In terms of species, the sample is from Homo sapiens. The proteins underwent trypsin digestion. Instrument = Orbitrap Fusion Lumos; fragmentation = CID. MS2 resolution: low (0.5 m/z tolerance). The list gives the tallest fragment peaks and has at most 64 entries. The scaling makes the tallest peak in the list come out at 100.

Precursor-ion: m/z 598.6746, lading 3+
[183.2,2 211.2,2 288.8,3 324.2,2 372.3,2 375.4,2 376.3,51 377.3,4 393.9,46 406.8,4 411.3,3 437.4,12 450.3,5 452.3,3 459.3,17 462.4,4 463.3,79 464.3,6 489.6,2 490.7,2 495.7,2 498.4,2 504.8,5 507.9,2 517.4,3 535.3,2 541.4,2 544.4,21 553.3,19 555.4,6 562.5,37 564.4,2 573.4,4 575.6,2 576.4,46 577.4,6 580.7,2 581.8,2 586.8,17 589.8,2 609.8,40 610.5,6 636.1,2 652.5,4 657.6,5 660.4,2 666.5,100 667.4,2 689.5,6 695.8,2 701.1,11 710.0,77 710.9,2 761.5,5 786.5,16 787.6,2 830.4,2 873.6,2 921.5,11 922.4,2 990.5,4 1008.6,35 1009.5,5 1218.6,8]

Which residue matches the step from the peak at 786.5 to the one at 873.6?
Peak-to-peak difference 87.1; matches serine (S), residue mass 87.0.

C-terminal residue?
K, that is, lysine.

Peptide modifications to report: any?
Yes, the peptide bears a TMT 6/10/11-plex tag on the N-terminus, carbamidomethylation on C6 and a TMT 6/10/11-plex tag on K12.

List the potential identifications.
1. (tmt)-ELTSTC(cam)SPIISK(tmt) (99%)

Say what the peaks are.
- y(3)++, 288.8
- y(1), 376.3
- y(1) 13C, 377.3
- y(5)++, 393.9
- y(6)++, 437.4
- b(6)-H2O++, 452.3
- y(2), 463.3
- y(2) 13C, 464.3
- b(7)++, 504.8
- y(7)++, 517.4
- b(8)-H2O++, 544.4
- b(8)++, 553.3
- b(3)-H2O, 555.4
- b(3), 573.4
- y(3), 576.4
- y(3) 13C, 577.4
- b(9)++, 609.8
- b(4), 660.4
- b(10)++, 666.5
- y(4), 689.5
- b(11)-H2O++, 701.1
- b(11)++, 710.0
- b(5), 761.5
- y(5), 786.5
- y(5) 13C, 787.6
- y(6), 873.6
- b(6), 921.5
- b(6) 13C, 922.4
- b(7)-H2O, 990.5
- b(7), 1008.6
- b(7) 13C, 1009.5
- b(9), 1218.6

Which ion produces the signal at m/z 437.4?
Peak at m/z 437.4, assigned y(6)++: the last 6 residues (SPIISK), charge 2+.

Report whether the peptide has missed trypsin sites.
No missed cleavages.

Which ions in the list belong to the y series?
y1, y2, y3, y4, y5, y6 and y7.